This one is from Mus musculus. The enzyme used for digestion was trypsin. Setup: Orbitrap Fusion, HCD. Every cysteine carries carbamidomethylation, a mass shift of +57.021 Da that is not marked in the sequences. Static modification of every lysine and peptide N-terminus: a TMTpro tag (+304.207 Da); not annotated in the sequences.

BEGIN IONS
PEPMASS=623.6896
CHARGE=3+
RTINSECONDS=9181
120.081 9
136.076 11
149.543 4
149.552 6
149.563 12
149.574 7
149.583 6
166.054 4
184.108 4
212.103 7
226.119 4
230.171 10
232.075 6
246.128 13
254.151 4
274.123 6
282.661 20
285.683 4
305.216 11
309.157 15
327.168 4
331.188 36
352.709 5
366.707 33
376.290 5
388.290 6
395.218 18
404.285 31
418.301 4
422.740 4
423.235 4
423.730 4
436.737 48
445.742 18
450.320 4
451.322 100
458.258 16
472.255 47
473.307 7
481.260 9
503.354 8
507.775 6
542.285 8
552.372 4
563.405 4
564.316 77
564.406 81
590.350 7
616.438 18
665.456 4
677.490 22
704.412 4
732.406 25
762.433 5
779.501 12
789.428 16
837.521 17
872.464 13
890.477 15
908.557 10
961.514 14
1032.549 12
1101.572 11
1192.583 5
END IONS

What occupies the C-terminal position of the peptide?
Lysine, symbol K.

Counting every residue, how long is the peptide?
12 residues long.

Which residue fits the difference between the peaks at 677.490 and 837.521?
Measured gap 160.031 versus residue mass 160.031: a match to cysteine (C) with carbamidomethylation.

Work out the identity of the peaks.
y1 +K 451.322
y2 +L 564.406
y3 +L 677.490
y4 +C 837.521
y5 +A 908.557
b1 +V 404.285
b2 +C 564.316
b4 +PA 732.406
b5 +G 789.428
b6 +T 890.477
b7 +A 961.514
b8 +A 1032.549
b9 +C 1192.583
b6-H2O 872.464
a1 376.290
a4 704.412
PAG internal 226.119
AC internal 232.075
CL-CO internal 246.128
CL internal 274.123
PAGT internal 327.168
intact tag 305.216

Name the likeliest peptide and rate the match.
VCPAGTAACLLK
Assignment confidence: 99%

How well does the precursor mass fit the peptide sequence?
The mass error is -2.1 ppm, as the calculated m/z is 623.6909.

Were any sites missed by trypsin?
Count: 0.